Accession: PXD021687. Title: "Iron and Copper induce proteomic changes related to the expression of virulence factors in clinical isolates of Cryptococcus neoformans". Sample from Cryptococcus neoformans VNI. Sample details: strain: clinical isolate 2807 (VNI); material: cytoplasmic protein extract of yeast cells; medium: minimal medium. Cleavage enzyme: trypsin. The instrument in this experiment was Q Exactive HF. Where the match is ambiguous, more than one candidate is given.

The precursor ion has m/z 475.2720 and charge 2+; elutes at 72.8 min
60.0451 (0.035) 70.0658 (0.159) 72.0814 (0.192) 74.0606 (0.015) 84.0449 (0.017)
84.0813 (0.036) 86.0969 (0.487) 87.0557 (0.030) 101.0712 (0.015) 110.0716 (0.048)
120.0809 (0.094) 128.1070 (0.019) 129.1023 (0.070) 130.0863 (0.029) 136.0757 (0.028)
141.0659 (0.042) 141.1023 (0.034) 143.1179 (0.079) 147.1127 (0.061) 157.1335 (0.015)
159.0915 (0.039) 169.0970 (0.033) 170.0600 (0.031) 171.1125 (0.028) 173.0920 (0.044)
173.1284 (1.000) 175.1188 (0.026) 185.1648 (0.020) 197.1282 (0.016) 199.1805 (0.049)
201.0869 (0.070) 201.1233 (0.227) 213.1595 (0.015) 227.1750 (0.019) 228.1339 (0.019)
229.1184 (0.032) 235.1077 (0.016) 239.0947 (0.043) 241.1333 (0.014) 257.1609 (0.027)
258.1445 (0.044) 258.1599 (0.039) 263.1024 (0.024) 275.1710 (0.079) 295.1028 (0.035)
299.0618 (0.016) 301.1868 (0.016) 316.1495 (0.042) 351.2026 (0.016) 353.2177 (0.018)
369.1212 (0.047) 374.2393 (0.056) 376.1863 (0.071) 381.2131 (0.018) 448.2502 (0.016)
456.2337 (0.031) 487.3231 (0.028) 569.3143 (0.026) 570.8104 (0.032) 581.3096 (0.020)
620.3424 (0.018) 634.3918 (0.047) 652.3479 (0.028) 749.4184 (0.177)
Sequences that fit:
  SIDFLVQK (99%)
Modified residues: none
Monoisotopic mass: 948.5280 Da
Precursor error: +1.5 ppm
Bond coverage: 6 of 7
Species: Cryptococcus neoformans
Observed mass: 948.529 Da
Annotation:
60.0451 (0.035) [a1] 70.0658 (0.159) [n/a] 72.0814 (0.192) [imm(V)] 74.0606 (0.015) [n/a] 84.0449 (0.017) [imm(Q-NH3)]
84.0813 (0.036) [imm(K-NH3)] 86.0969 (0.487) [imm(L/I)] 87.0557 (0.030) [n/a] 101.0712 (0.015) [imm(Q)] 110.0716 (0.048) [n/a]
120.0809 (0.094) [imm(F)] 128.1070 (0.019) [n/a] 129.1023 (0.070) [y1-H2O] 130.0863 (0.029) [y1-NH3] 136.0757 (0.028) [n/a]
141.0659 (0.042) [n/a] 141.1023 (0.034) [n/a] 143.1179 (0.079) [n/a] 147.1127 (0.061) [y1] 157.1335 (0.015) [n/a]
159.0915 (0.039) [n/a] 169.0970 (0.033) [n/a] 170.0600 (0.031) [n/a] 171.1125 (0.028) [n/a] 173.0920 (0.044) [n/a]
173.1284 (1.000) [a2] 175.1188 (0.026) [n/a] 185.1648 (0.020) [internal LV-CO] 197.1282 (0.016) [n/a] 199.1805 (0.049) [n/a]
201.0869 (0.070) [n/a] 201.1233 (0.227) [b2] 213.1595 (0.015) [internal LV] 227.1750 (0.019) [n/a] 228.1339 (0.019) [internal VQ]
229.1184 (0.032) [internal ID] 235.1077 (0.016) [internal DF-CO] 239.0947 (0.043) [n/a] 241.1333 (0.014) [n/a] 257.1609 (0.027) [y2-H2O]
258.1445 (0.044) [y2-NH3] 258.1599 (0.039) [n/a] 263.1024 (0.024) [internal DF] 275.1710 (0.079) [y2] 295.1028 (0.035) [n/a]
299.0618 (0.016) [n/a] 301.1868 (0.016) [n/a] 316.1495 (0.042) [b3] 351.2026 (0.016) [n/a] 353.2177 (0.018) [n/a]
369.1212 (0.047) [n/a] 374.2393 (0.056) [y3] 376.1863 (0.071) [internal IDF] 381.2131 (0.018) [n/a] 448.2502 (0.016) [n/a]
456.2337 (0.031) [n/a] 487.3231 (0.028) [y4] 569.3143 (0.026) [n/a] 570.8104 (0.032) [n/a] 581.3096 (0.020) [n/a]
620.3424 (0.018) [n/a] 634.3918 (0.047) [y5] 652.3479 (0.028) [n/a] 749.4184 (0.177) [y6]